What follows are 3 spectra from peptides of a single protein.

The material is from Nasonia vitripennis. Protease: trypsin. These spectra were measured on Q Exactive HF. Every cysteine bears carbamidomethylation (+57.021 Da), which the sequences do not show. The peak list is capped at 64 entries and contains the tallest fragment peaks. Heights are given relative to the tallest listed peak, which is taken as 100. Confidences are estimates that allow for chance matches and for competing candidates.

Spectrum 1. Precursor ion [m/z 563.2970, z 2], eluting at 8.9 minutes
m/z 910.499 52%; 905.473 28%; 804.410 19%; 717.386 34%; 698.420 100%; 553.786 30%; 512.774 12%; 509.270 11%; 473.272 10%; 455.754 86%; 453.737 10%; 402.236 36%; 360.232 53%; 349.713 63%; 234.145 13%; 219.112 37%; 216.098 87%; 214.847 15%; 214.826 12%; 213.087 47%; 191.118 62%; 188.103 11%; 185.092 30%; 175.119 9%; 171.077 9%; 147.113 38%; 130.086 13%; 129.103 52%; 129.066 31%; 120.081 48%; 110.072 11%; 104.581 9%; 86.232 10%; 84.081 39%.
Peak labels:
147.113 → y1
234.145 → y2
402.236 → y4
473.272 → y5
698.420 → y7
349.713 → y7++
910.499 → y9
455.754 → y9++
512.774 → y10++
216.098 → b2
129.103 → y1-H2O
130.086 → y1-NH3
188.103 → a2
185.092 → internal PD-CO
213.087 → internal PD
509.270 → internal PDPKA
84.081 → imm. K-NH3
Top candidate: TNPDPKAPASK - almost certain

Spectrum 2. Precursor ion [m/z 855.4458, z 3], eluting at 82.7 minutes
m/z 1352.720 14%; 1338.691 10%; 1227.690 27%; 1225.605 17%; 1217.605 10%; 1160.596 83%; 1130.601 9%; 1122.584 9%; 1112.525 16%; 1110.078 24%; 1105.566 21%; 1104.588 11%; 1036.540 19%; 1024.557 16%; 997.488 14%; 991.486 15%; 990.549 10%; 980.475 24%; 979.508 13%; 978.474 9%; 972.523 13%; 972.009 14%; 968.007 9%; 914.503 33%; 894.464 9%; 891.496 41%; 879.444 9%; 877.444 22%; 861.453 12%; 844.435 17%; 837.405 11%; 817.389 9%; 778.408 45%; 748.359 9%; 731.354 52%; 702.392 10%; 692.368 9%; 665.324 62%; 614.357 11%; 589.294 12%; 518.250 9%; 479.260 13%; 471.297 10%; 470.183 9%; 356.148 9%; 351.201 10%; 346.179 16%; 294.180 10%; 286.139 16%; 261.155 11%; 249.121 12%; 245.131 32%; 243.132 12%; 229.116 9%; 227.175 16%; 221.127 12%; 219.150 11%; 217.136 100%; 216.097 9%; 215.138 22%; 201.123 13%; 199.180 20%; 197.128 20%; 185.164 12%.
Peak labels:
294.180 → y2
351.201 → y3
479.260 → y5
665.324 → y7
778.408 → y8
891.496 → y9
990.549 → y10
1104.588 → y11
914.503 → y17++
972.009 → y18++
1036.540 → y19++
1110.078 → y20++
1160.596 → y21++
245.131 → b2
346.179 → b3
1105.566 → b9
837.405 → b14++
217.136 → a2
197.128 → internal IT-H2O
199.180 → internal LI-CO
215.138 → internal IT
221.127 → internal TF-CO
227.175 → internal LI
249.121 → internal TF
Top candidate: MITFEDVRIPEENVLIGEGAGFK - highly likely

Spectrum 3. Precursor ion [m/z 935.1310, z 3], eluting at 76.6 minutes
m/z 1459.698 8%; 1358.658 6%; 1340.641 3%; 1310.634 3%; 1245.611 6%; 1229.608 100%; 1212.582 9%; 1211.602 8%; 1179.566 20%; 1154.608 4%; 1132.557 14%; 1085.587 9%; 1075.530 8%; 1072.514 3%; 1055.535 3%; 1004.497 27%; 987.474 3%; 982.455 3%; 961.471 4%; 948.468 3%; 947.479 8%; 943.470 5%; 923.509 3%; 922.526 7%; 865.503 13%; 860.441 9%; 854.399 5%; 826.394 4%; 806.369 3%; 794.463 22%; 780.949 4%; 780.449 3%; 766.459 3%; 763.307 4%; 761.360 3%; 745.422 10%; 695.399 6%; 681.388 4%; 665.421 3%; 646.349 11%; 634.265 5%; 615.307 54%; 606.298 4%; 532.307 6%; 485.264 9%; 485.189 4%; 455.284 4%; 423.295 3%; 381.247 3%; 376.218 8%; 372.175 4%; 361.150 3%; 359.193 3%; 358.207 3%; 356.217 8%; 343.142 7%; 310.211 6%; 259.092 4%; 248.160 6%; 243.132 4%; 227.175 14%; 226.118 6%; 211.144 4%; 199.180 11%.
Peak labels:
248.160 → y2
376.218 → y3
532.307 → y5
646.349 → y6
745.422 → y7
860.441 → y8
947.479 → y9
1004.497 → y10
1075.530 → y11
1132.557 → y12
1229.608 → y13
615.307 → y13++
1358.658 → y14
1459.698 → y15
227.175 → b2
356.217 → b3
485.264 → b4
695.399 → b6
794.463 → b7
865.503 → b8
922.526 → b9
1085.587 → b10
1245.611 → b11
358.207 → y3-H2O
359.193 → y3-NH3
987.474 → y10-NH3
1211.602 → y13-H2O
1212.582 → y13-NH3
606.298 → y13-H2O++
1340.641 → y14-H2O
199.180 → a2
211.144 → internal PL
226.118 → internal PGA
243.132 → internal LE
259.092 → internal EE
310.211 → internal PLV
343.142 → internal CVT-H2O
361.150 → internal CVT
372.175 → internal LEE
381.247 → internal PLVA
Top candidate: LLEEPLVAGYCVTEPGAGSDVNGVQTK - almost certain

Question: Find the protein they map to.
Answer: Medium-chain specific acyl-CoA dehydrogenase, mitochondrial (100114108, A0A7M7QWU1).

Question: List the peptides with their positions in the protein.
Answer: LLEEPLVAGYCVTEPGAGSDVNGVQTK (139-165), TNPDPKAPASK (197-207), MITFEDVRIPEENVLIGEGAGFK (239-261).

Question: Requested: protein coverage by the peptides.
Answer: Coverage by residue: 61 of 415 (15%).